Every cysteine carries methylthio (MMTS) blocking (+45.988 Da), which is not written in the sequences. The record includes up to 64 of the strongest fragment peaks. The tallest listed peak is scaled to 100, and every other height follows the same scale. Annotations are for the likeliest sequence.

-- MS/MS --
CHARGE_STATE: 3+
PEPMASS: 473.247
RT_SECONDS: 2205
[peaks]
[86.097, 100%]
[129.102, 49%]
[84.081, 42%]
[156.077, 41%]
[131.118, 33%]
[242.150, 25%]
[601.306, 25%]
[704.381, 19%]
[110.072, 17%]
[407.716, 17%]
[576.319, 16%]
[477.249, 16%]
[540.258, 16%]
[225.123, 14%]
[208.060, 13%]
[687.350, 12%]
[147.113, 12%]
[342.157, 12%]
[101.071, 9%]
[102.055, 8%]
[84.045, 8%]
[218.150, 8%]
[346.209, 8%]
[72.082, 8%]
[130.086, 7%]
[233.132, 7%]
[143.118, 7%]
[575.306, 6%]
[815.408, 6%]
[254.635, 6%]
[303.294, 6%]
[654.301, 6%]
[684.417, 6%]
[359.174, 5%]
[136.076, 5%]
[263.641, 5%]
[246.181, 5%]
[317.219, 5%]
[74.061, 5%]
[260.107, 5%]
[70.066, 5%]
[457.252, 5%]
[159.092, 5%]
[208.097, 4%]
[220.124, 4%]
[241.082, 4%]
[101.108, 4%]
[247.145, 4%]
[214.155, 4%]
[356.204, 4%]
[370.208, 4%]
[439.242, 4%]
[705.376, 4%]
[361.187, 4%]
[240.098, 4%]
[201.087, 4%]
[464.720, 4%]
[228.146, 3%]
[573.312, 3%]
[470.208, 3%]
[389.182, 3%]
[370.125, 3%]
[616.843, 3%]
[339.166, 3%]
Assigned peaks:
| m/z | ion |
|---|---|
| 86.097 | Imm-L/I |
| 129.102 | y1-H2O |
| 84.081 | Imm-K-NH3 |
| 601.306 | b6 |
| 147.113 | y1 |
| 101.071 | Imm-Q |
| 102.055 | Imm-E |
| 84.045 | Imm-E-H2O |
| 72.082 | Imm-V |
| 130.086 | y1-NH3 |
| 575.306 | y5 |
| 263.641 | b5-H2O++ |
| 246.181 | y2 |
| 317.219 | y3 |
| 74.061 | y1++ |
| 457.252 | b4 |
| 220.124 | b4-H2O++ |
| 101.108 | Imm-K |
| 356.204 | b3 |
| 439.242 | b4-H2O |
| 228.146 | b2 |
| 573.312 | a6 |
Sequence: RAQTSGIEEEAVK, high, 99%
Modifications: none; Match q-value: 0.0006; Protein match: Protein AF-10 (Mllt10, O54826); Location: 452-464; Neutral mass: 1416.719 Da
Probably co-isolated: LQQVMQAK/2 at m/z 473.26, with y2 218.150, b2 242.150, y3 346.209, b3 370.208, y4 477.249, y5 576.319, y6 704.381

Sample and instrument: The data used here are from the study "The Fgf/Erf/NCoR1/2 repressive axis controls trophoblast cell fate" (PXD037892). Biological source: Mus musculus. Recorded for this sample: strain: TSGFP trophoblast stem cell line; material: trophoblast stem cells; genotype: Tbl1x-3xFlag overexpression; treatment: PD0325901; dose: 3 µM; extract: anti-FLAG co-immunoprecipitation of nuclear extract, on-bead digest; method: Q Exactive HF. For digestion, trypsin was used. Fragmented by HCD.